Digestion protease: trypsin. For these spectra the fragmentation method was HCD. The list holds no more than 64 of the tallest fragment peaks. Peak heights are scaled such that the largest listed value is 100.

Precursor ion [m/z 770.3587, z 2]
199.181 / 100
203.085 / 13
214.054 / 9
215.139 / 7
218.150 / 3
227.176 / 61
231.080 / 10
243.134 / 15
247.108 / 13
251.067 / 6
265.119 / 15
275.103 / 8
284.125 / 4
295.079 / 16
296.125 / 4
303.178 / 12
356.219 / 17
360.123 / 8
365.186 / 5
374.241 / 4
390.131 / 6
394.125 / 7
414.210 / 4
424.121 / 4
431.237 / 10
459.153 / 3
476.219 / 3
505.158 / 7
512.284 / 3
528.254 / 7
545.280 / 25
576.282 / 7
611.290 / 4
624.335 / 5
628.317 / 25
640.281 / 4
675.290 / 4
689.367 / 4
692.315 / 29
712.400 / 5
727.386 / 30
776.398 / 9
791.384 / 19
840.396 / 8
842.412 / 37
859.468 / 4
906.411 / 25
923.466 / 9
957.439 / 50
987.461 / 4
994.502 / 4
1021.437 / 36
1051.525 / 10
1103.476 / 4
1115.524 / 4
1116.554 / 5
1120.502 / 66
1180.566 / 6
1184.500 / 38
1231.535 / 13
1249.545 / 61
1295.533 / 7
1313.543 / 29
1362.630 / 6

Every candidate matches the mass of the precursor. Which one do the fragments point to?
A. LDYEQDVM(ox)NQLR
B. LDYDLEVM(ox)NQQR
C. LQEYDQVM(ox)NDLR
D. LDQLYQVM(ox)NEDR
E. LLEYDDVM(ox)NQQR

Selected: E, LLEYDDVM(ox)NQQR. A count of matched b and y ions gives 1 for A, 5 for B, 0 for C, 0 for D and 11 for E.

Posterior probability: 99%
Peak assignments: 199.181 = a2, 215.139 = LE-CO internal, 227.176 = b2, 243.134 = LE internal, 303.178 = y2, 356.219 = b3, 394.125 = YDD internal, 414.210 = y3-NH3, 431.237 = y3, 528.254 = y4-NH3, 545.280 = y4, 628.317 = y5-CH4SO, 675.290 = y5-NH3, 692.315 = y5, 727.386 = y6-CH4SO, 791.384 = y6, 842.412 = y7-CH4SO, 906.411 = y7, 957.439 = y8-CH4SO, 1021.437 = y8, 1120.502 = y9-CH4SO, 1184.500 = y9, 1249.545 = y10-CH4SO, 1295.533 = y10-H2O, 1313.543 = y10, 1362.630 = y11-CH4SO